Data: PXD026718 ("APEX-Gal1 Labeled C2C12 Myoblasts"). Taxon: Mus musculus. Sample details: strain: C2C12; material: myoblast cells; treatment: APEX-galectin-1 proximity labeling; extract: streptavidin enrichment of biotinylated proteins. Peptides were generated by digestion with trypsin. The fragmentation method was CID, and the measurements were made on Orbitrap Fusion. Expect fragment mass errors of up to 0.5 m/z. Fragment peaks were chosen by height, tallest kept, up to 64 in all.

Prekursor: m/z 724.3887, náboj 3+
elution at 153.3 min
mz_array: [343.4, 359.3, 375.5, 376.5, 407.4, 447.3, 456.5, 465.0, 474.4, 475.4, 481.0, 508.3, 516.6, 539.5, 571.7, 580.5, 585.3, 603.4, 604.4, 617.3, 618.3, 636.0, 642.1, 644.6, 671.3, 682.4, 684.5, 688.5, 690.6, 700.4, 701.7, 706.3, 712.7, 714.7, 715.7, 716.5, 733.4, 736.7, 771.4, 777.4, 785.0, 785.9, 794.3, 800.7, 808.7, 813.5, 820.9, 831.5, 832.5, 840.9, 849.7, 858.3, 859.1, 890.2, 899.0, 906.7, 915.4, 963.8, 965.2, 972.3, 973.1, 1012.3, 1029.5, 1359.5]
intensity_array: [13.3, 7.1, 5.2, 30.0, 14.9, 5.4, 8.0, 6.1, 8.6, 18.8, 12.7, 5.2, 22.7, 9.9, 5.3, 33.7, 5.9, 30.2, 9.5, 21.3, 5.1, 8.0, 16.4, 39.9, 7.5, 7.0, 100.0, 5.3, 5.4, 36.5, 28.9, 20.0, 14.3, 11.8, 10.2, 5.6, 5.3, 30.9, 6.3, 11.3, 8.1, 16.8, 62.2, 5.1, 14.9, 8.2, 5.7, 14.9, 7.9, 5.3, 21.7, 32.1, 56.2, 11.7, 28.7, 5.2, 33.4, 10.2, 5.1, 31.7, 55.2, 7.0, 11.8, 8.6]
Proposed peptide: LNDLEDALQQAK(+229.16)EDLAR
Certainty: 99%
Molecular formula: C89[13C]4H156N25[15N]O33; Calculated monoisotopic mass: 2170.1433 Da; Share of listed intensity explained: 43%; Cleavages seen: 14 of 16; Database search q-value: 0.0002; Observed mass: 2170.144 Da; Order taken from the database: L15-R17
Identified fragments: 343.4 b3; 359.3 y3; 474.4 y4; 481.0 y6(2+); 516.6 y7(2+); 580.5 y8(2+); 603.4 y5; 604.4 y5+i; 644.6 y9(2+); 682.4 b6-H2O; 700.4 b6; 736.7 y11(2+); 771.4 b7; 785.0 b12(2+) or y12-H2O(2+); 794.3 y12(2+); 849.7 b13(2+) or y13-H2O(2+); 858.3 y13(2+); 915.4 y14(2+); 963.8 b15(2+) or y15-H2O(2+); 972.3 y15(2+); 1012.3 b9; 1029.5 y16(2+)